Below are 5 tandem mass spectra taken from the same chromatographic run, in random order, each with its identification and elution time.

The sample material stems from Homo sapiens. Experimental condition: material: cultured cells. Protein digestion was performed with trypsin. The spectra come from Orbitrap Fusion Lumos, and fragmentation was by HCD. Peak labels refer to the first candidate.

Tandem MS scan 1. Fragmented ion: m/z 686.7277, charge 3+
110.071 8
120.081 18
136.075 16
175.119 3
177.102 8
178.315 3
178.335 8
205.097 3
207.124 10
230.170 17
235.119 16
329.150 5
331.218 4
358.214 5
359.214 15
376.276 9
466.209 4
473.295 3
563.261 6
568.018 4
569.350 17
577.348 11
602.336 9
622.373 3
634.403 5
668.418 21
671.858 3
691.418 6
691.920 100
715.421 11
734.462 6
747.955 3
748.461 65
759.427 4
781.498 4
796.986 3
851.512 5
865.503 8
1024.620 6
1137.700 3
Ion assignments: 329.150: y2, 466.209: y3, 563.261: y4, 359.214: b1, 569.350: b3, 668.418: b4, 781.498: b5, 634.403: b7^2, 691.920: b8^2, 748.461: b9^2, 796.986: b10^2, 331.218: a1, 207.124: int PH-CO, 235.119: int PH, 473.295: int K(tmt)D, 602.336: int EK(tmt)D, 715.421: int IEK(tmt)D, 110.071: Imm-H, 120.081: Imm-F, 136.075: Imm-Y, 230.170: tag ion
Possible identities:
1) (tmt)-EPLVIEK(tmt)DLPHYF | 0.99
Recorded at 77.6 min

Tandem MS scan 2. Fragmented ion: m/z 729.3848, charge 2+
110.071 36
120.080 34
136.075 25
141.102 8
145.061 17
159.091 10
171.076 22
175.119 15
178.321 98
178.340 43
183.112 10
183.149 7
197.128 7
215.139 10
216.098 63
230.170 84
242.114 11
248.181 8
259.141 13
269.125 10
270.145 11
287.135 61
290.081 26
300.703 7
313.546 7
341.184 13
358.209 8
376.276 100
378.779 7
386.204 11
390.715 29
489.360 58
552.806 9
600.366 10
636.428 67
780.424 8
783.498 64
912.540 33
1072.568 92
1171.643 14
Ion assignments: 376.276: y1, 489.360: y2, 636.428: y3, 783.498: y4, 912.540: y5, 1072.568: y6, 1171.643: y7, 145.061: b2, 216.098: b3, 287.135: b4, 386.204: b5, 269.125: b4-H2O, 259.141: a4, 358.209: a5, 290.081: int C(cam)E, 120.080: Imm-F, 230.170: tag ion
Possible identities:
1) SGAAVC(cam)EFFLK(tmt) | 0.99
Recorded at 65.2 min

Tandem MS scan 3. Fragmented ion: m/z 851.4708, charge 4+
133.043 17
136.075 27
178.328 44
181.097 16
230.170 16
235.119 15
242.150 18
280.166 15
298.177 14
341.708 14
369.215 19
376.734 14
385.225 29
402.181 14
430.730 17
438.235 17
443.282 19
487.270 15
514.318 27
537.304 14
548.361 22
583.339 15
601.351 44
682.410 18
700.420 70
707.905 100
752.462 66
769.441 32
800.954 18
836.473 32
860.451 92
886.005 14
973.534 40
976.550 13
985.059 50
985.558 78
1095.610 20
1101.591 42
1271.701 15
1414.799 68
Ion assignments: 752.462: y4, 376.734: y4^2, 1414.799: y10, 707.905: y10^2, 800.954: y12^2, 836.473: y13^2, 886.005: y14^2, 985.059: y16^2, 443.282: b2, 514.318: b3, 601.351: b4, 700.420: b5, 860.451: b6, 973.534: b7, 1101.591: b8, 1271.701: b10, 976.550: y16-NH3^2, 583.339: b4-H2O, 682.410: b5-H2O, 235.119: int PH, 242.150: int LQ, 280.166: int PTV-H2O, 298.177: int PTV, 369.215: int PTVA, 402.181: int C(cam)LQ, 133.043: Imm-C(cam), 136.075: Imm-Y, 230.170: tag ion, 985.558: y16^2 isotope
Possible identities:
1) (tmt)-NVASVC(cam)LQIGYPTVASVPHSIIN(deam)GYK(tmt)R | 0.98
Recorded at 77.6 min

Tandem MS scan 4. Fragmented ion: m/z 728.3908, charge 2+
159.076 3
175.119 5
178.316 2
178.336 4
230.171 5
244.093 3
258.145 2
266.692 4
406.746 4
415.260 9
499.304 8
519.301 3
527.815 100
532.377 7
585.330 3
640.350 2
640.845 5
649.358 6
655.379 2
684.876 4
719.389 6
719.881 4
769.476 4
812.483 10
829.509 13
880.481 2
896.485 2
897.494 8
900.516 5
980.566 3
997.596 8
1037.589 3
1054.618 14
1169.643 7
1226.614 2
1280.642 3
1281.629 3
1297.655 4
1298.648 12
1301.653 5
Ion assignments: 175.119: y1, 532.377: y2, 829.509: y5, 997.596: y7, 499.304: y7^2, 1054.618: y8, 527.815: y8^2, 1169.643: y9, 585.330: y9^2, 649.358: y10^2, 684.876: y11^2, 159.076: b2, 812.483: y5-NH3, 980.566: y7-NH3, 1037.589: y8-NH3, 519.301: y8-NH3^2, 640.350: y10-H2O^2, 640.845: y10-NH3^2, 719.389: precursor-H2O^2, 719.881: precursor-NH3^2, 244.093: int QD, 230.171: tag ion
Possible identities:
1) SAQDGPAPAEK(tmt)R | 0.99
Recorded at 18.0 min

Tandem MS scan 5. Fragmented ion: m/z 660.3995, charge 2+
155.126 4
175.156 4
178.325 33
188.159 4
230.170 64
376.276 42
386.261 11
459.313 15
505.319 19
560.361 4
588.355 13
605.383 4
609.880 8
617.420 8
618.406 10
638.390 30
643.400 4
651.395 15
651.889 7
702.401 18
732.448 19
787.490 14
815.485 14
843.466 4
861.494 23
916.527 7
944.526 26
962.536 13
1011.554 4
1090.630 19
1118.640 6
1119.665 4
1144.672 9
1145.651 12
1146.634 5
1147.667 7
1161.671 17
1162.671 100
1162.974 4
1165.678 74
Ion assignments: 376.276: y1, 505.319: y2, 618.406: y3, 732.448: y4, 861.494: y5, 609.880: y6^2, 459.313: b2, 588.355: b3, 702.401: b4, 815.485: b5, 944.526: b6, 843.466: y5-H2O, 560.361: a3, 787.490: a5, 916.527: a6, 651.395: precursor-H2O^2, 651.889: precursor-NH3^2, 230.170: tag ion
Possible identities:
1) TK(tmt)ENLEK(tmt) | 0.99
Recorded at 23.7 min